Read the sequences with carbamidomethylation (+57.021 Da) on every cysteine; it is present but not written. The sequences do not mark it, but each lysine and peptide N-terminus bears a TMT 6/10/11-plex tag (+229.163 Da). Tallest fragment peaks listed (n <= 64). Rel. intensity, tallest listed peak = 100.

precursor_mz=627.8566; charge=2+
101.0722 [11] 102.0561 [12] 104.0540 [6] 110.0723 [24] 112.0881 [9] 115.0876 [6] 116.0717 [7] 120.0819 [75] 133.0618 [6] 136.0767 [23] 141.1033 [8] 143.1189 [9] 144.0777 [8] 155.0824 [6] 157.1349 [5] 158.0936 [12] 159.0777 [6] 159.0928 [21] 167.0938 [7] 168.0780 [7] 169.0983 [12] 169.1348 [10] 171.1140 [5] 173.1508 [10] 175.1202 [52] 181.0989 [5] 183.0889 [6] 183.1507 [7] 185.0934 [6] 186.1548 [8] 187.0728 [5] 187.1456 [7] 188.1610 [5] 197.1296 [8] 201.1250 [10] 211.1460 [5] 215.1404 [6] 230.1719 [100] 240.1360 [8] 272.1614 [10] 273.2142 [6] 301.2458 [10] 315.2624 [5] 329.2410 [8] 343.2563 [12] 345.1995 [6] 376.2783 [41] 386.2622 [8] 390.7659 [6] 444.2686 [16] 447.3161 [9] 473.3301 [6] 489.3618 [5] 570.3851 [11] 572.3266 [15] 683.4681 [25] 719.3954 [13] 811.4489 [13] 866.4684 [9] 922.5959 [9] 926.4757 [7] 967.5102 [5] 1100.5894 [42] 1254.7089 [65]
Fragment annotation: 230.1719 -> tag ion, 120.0819 -> immonium F, 1254.7089 -> precursor+, 175.1202 -> y_1+, 444.2686 -> b_2+, 572.3266 -> b_3+, 719.3954 -> b_4+, 811.4489 -> y_6+, 158.0936 -> y_1-NH3+, 101.0722 -> immonium Q, 301.2458 -> a_1+, 866.4684 -> b_5+, 112.0881 -> immonium R-NH3, 329.2410 -> b_1+, 926.4757 -> y_7+, 967.5102 -> b_6+
Plausible peptides:
1) VDQFFTLR 99%
PTMs: only the fixed ones
Molecular formula: C56[13C]4H92N13[15N]O15
Calculated monoisotopic mass: 1253.6971 Da
Error: +1.2 ppm
Intensity explained: 46%
Backbone bonds with an ion: 7 of 7
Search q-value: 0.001
Taxon: Cupriavidus necator

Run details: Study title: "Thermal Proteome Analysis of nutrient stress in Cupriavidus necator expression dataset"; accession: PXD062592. This sample is of Cupriavidus necator H16 origin. Sample conditions: strain: H16; material: cells. Digestion of the proteins employed trypsin. Spectra from Q Exactive. Where isotope peaks gave a fragment's charge, it was converted to its singly charged m/z.